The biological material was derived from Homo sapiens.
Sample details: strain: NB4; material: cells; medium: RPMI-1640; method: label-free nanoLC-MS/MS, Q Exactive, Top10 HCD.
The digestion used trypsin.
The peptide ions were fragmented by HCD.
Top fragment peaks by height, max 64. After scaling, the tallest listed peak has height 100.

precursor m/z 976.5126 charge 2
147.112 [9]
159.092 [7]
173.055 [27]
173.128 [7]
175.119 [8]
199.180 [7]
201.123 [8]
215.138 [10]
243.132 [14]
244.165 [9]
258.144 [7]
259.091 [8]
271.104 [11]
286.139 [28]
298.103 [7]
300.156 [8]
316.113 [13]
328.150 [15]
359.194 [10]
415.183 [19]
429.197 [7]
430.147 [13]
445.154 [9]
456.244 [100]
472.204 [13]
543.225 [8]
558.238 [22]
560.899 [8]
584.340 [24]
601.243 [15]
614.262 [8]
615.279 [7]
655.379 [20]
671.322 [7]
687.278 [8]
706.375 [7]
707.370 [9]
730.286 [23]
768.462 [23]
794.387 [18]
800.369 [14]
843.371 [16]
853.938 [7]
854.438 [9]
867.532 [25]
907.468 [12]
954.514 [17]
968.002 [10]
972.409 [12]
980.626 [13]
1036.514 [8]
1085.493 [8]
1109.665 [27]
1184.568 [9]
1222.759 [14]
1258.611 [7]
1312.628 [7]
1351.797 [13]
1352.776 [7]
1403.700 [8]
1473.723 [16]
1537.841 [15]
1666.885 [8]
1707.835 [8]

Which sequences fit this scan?
(+43.01)-EIEGEEIEIVLAKPPDK [99%]

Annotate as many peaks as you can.
y1 = 147.112, b1 = 173.055, int(IE-28) = 215.138, int(IE) = 243.132, a2 = 258.144, int(EE) = 259.091, b2 = 286.139, int(EGE-18) = 298.103, int(IEG) = 300.156, int(EGE) = 316.113, y3 = 359.194, b3 = 415.183, int(IEGE) = 429.197, int(EGEE) = 445.154, y4 = 456.244, b4 = 472.204, y5 = 584.340, b5 = 601.243, y6 = 655.379, b6 = 730.286, y7 = 768.462, b7 = 843.371, y8 = 867.532, prec-17^2+ = 968.002, b8 = 972.409, y9 = 980.626, b9 = 1085.493, y10 = 1109.665, b10 = 1184.568, y11 = 1222.759, y12 = 1351.797, y14 = 1537.841, y15 = 1666.885

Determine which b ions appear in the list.
b1, b2, b3, b4, b5, b6, b7, b8, b9 and b10.